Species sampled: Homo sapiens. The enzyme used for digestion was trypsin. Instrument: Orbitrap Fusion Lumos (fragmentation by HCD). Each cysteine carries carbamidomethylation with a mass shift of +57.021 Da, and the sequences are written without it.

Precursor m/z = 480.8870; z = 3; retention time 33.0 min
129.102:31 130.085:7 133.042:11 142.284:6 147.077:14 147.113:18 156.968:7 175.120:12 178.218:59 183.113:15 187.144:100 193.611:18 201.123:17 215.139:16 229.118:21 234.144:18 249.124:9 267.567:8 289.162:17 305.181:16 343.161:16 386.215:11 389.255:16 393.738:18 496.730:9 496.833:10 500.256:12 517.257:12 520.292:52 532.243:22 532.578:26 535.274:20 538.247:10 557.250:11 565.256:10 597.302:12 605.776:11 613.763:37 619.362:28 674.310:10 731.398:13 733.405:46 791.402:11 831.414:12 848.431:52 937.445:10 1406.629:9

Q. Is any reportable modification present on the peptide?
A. Yes, this peptide has a diglycine remnant of ubiquitin on K6.

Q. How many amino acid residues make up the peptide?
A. Length: 11 residues.

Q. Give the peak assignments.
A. 147.113: y1 +K, 234.144: y2 +S, 305.181: y3 +A, 535.274: y5 +ET, 937.445: y7 +CK[+114.0429], 613.763: y9(2+) +CE, 215.139: b2 +TL, 129.102: y1-H2O, 130.085: y1-NH3, 517.257: y5-H2O, 187.144: a2, 133.042: imm(C(cam))

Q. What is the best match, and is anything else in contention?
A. TLCECK[+114.0429]ETASK
Chance of being right: 0.99

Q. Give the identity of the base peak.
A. m/z 187.144 is due to a2, that is, the first 2 residues (TL), charge 1+, minus CO.

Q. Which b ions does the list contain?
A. b2.

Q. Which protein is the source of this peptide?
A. E3 ubiquitin-protein ligase RNF213 (RNF213, Q63HN8), residues 3977 to 3987.